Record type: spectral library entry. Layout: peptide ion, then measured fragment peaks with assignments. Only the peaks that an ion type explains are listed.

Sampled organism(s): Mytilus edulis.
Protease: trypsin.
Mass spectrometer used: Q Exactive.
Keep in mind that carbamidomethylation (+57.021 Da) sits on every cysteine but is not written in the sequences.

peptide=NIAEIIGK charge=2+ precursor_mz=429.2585
84.044: 37 <immonium E-H2O> | 84.081: 134 <immonium K-NH3> |
86.096: 1000 <immonium L/I> | 87.055: 55 <a1> |
102.055: 36 <immonium E> | 129.102: 155 <y1-H2O> |
130.086: 66 <y1-NH3> | 147.112: 110 <y1> |
173.091: 19 <int. AE-CO> | 186.122: 35 <y2-H2O> |
187.105: 13 <y2-NH3> | 200.138: 544 <a2> |
201.086: 121 <int. AE> | 204.133: 204 <y2> |
211.106: 17 <b2-NH3> | 215.138: 40 <int. EI-CO> |
228.133: 71 <b2> | 243.133: 16 <int. EI> |
314.170: 163 <int. IAE> | 317.217: 167 <y3> |
541.336: 26 <y5-H2O> | 559.342: 52 <y5> |
630.379: 217 <y6>
Estimated confidence: 98%